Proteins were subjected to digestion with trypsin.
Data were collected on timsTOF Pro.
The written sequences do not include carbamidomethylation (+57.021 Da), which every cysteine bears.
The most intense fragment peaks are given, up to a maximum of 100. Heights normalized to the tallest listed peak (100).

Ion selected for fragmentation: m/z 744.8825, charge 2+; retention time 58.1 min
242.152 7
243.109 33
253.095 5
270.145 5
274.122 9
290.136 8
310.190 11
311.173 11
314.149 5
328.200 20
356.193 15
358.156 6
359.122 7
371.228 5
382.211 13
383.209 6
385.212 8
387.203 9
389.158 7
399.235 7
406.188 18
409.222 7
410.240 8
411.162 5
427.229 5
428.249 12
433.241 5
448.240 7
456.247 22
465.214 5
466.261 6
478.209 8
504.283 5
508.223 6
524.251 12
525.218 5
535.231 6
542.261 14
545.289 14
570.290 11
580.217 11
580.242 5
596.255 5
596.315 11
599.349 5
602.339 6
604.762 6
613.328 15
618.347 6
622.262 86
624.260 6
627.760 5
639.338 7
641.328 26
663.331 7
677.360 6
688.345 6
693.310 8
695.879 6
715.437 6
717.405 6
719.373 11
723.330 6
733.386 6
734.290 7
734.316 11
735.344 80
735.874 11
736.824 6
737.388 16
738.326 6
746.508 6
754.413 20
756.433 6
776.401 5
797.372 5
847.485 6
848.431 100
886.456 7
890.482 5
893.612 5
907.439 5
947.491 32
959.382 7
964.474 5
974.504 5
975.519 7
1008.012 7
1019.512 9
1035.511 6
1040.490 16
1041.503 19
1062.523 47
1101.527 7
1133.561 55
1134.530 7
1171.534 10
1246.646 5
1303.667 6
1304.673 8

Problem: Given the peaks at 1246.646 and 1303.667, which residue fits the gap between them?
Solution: The match is glycine (G): gap 57.021, residue mass 57.021.

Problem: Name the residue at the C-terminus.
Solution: Arginine (R).

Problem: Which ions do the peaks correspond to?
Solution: y(3) +CAR (406.188) | y(4) +E (535.231) | y(5) +S (622.262) | y(6) +I (735.344) | y(7) +L (848.431) | y(11) (1246.646) | y(12) +G (1303.667) | b(3) +GQG (243.109) | b(7) (641.328) | b(8) +L (754.413) | y(3)-NH3 (389.158) | b(8)-NH3 (737.388) | a(7) (613.328) | parent-H2O++ (735.874) | internal QGVA (356.193) | y(12) isotope (1304.673)

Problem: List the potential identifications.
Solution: GQGVADLLISECAR, probability 0.99